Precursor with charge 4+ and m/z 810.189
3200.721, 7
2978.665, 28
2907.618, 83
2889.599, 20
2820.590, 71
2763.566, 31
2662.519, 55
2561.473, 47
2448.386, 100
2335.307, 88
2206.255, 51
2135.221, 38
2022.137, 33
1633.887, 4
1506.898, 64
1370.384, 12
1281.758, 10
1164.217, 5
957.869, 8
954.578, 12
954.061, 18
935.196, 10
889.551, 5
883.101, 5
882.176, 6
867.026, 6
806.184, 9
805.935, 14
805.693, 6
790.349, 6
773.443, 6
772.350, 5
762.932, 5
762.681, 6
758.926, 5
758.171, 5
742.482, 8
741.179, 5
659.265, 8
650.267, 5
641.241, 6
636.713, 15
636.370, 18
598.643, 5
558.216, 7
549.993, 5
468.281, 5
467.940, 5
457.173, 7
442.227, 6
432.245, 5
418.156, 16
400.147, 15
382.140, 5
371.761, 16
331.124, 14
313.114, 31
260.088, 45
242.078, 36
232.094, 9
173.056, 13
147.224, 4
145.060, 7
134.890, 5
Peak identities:
mz,ion
371.761,y4^2
1506.898,y11
954.061,y14^2 +C[+71.0371]IL
636.370,y14^3
2022.137,y15 +D
2135.221,y16 +L
2206.255,y17 +A
2335.307,y18 +E
2448.386,y19 +L
2561.473,y20 +L
2662.519,y21 +T
2763.566,y22 +T
2820.590,y23 +G
2907.618,y24 +S
2978.665,y25 +A
173.056,b2 +DG
260.088,b3 +S
331.124,b4 +A
418.156,b5 +S
2889.599,y24-H2O
242.078,b3-H2O
313.114,b4-H2O
400.147,b5-H2O
457.173,b6-H2O
558.216,b7-H2O
659.265,b8-H2O
772.350,b9-H2O
145.060,a2
232.094,a3
805.693,precursor-H2O^4
805.935,precursor-NH3^4
806.184,precursor-NH3^4+i
Interpretation: DGSASGTTLLEALDC[+71.0371]ILPPTRPTDK[+229.1629]PLR [99%]
Modifications: propionamide on C15 and a TMT 6/10/11-plex tag on K25; Share of listed intensity explained: 83%; Backbone bonds with an ion: 15 of 27; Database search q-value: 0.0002; From protein: Elongation factor 1-alpha 1 (Eef1a1, P10126); Location: 220-247; Residues the ladder does not order: D1-G2, C15-L17, P18-D24, K25-R28

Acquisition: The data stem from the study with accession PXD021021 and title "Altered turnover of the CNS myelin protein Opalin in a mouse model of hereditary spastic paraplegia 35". Source species: Mus musculus. Conditions of this sample: material: brain myelin; mixed conditions: wild type and FA2H knockout at 6, 13 and 17 months. Cleavage enzyme: trypsin. The data come from LTQ Orbitrap Velos. Charge deconvolution was applied to those fragments whose charge was readable.